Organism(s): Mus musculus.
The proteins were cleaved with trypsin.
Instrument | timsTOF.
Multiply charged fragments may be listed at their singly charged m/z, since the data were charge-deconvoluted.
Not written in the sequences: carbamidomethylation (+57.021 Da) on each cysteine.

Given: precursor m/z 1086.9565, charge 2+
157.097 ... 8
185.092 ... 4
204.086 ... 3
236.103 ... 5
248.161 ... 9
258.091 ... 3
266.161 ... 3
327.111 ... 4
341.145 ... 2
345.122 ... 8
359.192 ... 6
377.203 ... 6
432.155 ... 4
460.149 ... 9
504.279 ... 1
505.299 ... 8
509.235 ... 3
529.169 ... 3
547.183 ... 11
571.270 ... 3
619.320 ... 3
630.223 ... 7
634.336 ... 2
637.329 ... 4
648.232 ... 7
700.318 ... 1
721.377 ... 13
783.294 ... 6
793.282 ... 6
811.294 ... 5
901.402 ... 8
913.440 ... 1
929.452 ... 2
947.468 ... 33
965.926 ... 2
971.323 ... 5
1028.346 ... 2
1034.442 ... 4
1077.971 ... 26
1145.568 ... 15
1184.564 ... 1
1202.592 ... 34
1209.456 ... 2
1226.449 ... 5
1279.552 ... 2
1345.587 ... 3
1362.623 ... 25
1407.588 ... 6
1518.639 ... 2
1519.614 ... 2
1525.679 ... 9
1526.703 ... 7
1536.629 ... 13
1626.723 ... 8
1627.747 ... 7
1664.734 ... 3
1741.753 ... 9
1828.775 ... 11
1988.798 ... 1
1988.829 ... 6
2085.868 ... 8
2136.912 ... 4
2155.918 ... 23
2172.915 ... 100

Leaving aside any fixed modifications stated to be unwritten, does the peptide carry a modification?
No, nothing to report.

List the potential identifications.
SPCSDTYCGPTPESEKETK (99%)

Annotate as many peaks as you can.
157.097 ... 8 a2
185.092 ... 4 b2
204.086 ... 3 ?
236.103 ... 5 ?
248.161 ... 9 y2
258.091 ... 3 internal PC
266.161 ... 3 ?
327.111 ... 4 b3-H2O
341.145 ... 2 ?
345.122 ... 8 b3
359.192 ... 6 y3-H2O
377.203 ... 6 y3
432.155 ... 4 b4
460.149 ... 9 internal PCSD
504.279 ... 1 ?
505.299 ... 8 y4
509.235 ... 3 ?
529.169 ... 3 b5-H2O
547.183 ... 11 b5
571.270 ... 3 internal PESEK
619.320 ... 3 ?
630.223 ... 7 b6-H2O
634.336 ... 2 y5
637.329 ... 4 ?
648.232 ... 7 b6
700.318 ... 1 internal PESEKE
721.377 ... 13 y6
783.294 ... 6 a7
793.282 ... 6 b7-H2O
811.294 ... 5 b7
901.402 ... 8 ?
913.440 ... 1 ?
929.452 ... 2 y8-H2O
947.468 ... 33 y8
965.926 ... 2 ?
971.323 ... 5 b8
1028.346 ... 2 b9
1034.442 ... 4 y18-H2O++
1077.971 ... 26 ?
1145.568 ... 15 y10
1184.564 ... 1 ?
1202.592 ... 34 y11
1209.456 ... 2 ?
1226.449 ... 5 b11
1279.552 ... 2 ?
1345.587 ... 3 y12-NH3
1362.623 ... 25 y12
1407.588 ... 6 ?
1518.639 ... 2 ?
1519.614 ... 2 ?
1525.679 ... 9 y13
1526.703 ... 7 ?
1536.629 ... 13 ?
1626.723 ... 8 y14
1627.747 ... 7 ?
1664.734 ... 3 ?
1741.753 ... 9 y15
1828.775 ... 11 y16
1988.798 ... 1 ?
1988.829 ... 6 y17
2085.868 ... 8 y18
2136.912 ... 4 ?
2155.918 ... 23 ?
2172.915 ... 100 parent

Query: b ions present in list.
b2, b3, b4, b5, b6, b7, b8, b9 and b11.

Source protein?
Carboxypeptidase B (Cpb1, B2RS76), residues 264 to 282.

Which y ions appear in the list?
y2, y3, y4, y5, y6, y8, y10, y11, y12, y13, y14, y15, y16, y17 and y18.